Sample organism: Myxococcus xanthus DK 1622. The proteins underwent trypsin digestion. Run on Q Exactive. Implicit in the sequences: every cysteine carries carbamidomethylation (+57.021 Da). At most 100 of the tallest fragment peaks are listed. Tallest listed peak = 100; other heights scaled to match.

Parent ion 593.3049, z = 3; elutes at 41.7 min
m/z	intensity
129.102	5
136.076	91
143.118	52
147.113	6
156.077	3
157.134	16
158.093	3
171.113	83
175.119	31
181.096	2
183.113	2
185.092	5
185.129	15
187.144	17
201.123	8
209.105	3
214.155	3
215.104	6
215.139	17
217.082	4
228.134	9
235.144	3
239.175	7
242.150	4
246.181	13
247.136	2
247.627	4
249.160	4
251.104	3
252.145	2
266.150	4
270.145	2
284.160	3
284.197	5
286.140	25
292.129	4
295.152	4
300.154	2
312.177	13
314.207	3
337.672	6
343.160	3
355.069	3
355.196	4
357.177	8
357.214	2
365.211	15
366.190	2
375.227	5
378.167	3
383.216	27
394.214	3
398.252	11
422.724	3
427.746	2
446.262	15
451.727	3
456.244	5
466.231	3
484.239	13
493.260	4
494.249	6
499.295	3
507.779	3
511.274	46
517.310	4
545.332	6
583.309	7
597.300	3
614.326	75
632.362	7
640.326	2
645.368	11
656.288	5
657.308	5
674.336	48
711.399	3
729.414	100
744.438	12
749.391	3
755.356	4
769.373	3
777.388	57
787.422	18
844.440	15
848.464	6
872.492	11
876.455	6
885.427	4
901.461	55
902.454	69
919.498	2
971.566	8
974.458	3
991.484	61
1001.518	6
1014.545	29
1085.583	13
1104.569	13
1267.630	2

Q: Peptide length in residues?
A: Residue count: 14.

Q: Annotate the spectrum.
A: y1 = 175.119 | y2 = 312.177 | y3 = 383.216 | y4 = 511.274 | y5 = 674.336 | y5(2+) = 337.672 | y6 = 787.422 | y6(2+) = 394.214 | y7 = 902.454 | y7(2+) = 451.727 | y8 = 1001.518 | b3 = 398.252 | b4 = 499.295 | b5 = 614.326 | b6 = 777.388 | b7 = 876.455 | b8 = 991.484 | b9 = 1104.569 | b10 = 1267.630 | y1-NH3 = 158.093 | y2-NH3 = 295.152 | y3-NH3 = 366.190 | y4-H2O = 493.260 | y4-NH3 = 494.249 | y4-NH3(2+) = 247.627 | y5-NH3 = 657.308 | y7-NH3 = 885.427 | b5-NH3 = 597.300 | b8-NH3 = 974.458 | a6 = 749.391 | a7 = 848.464 | AH internal = 209.105 | LQ-CO internal = 214.155 | VD internal = 215.104 | TD internal = 217.082 | LQ internal = 242.150 | YQ internal = 292.129 | DYV internal = 378.167 | immonium Y = 136.076

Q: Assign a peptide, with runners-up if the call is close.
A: RLQTDYVDLYQAHR - 0.99
Probably mixed in: VALGDPSVAEVK, charge 2, m/z 592.83; its peaks: y1 = 147.113 | b2 = 171.113 | y2 = 246.181 | b3 = 284.197 | y3 = 375.227 | y4 = 446.262 | b5 = 456.244 | y5 = 545.332 | y6 = 632.362 | b7 = 640.326 | y7 = 729.414 | y8 = 844.440 | y9 = 901.461 | y10 = 1014.545 | y11 = 1085.583